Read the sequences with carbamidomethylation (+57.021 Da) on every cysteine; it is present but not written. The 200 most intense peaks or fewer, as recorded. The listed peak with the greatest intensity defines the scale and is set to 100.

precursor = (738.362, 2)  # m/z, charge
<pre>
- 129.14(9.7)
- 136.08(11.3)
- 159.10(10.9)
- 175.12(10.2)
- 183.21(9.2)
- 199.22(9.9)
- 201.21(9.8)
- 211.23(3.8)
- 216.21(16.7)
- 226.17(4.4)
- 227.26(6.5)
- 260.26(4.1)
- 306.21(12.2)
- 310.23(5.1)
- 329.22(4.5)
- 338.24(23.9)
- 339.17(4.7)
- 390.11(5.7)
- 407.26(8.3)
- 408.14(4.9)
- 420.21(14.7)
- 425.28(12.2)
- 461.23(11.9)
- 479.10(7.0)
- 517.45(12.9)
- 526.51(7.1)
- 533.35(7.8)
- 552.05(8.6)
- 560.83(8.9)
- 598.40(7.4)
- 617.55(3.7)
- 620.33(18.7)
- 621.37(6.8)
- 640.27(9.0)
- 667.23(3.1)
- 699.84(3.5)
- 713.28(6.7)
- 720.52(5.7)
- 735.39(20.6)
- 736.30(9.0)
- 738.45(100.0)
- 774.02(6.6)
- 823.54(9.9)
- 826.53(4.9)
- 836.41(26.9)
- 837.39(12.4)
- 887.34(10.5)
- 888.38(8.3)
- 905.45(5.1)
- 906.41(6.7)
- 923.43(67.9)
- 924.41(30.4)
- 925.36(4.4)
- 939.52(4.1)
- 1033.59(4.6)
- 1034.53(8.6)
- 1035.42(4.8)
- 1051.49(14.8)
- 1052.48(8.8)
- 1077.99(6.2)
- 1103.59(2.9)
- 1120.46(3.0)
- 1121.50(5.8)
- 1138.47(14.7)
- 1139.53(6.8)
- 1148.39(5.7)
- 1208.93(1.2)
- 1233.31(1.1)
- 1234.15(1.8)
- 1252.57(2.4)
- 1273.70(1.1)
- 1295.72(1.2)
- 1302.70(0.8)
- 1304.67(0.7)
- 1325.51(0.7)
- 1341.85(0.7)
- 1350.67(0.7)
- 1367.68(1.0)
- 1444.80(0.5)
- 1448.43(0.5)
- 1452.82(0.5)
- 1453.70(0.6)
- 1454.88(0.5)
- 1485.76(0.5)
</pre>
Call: (-17.03)-QILSQSTDSLNMR - near certain, 99%
Formula: C60H102N18O23S
Bonds covered: 10 of 12
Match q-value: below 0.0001
Measured neutral mass: 1474.709 Da
Labelled peaks:
ion	m/z
y1	175.12
y2	306.21
a3	310.23
b3	338.24
b4-18	407.26
y3	420.21
b4	425.28
y9-18^2	517.45
y9^2	526.51
y4	533.35
y10-18^2	560.83
y11-18^2	617.55
y5	620.33
y5 iso1	621.37
b6	640.27
y6	735.39
y6 iso1	736.30
y7	836.41
y7 iso1	837.39
y8-18	905.45
y8-17	906.41
y8	923.43
y8 iso1	924.41
y9-18	1033.59
y9-17	1034.53
y9-17 iso1	1035.42
y9	1051.49
y9 iso1	1052.48
y10-18	1120.46
y10-17	1121.50
y10	1138.47
y10 iso1	1139.53

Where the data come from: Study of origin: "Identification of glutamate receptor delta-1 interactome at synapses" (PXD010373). The sample analysed here came from Mus musculus. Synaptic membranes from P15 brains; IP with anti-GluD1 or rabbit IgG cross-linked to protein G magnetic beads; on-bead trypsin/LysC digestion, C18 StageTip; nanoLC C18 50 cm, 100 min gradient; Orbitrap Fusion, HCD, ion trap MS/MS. Conditions of this sample: strain: Swiss; material: brain synaptic membrane fraction; time: postnatal day 15; extract: immunoprecipitation, on-bead tryptic digest. For digestion, trypsin was used. Mass spectrometer Orbitrap Fusion Lumos, fragmentation HCD. Fragments were measured at unit resolution, so match them within 0.5 m/z.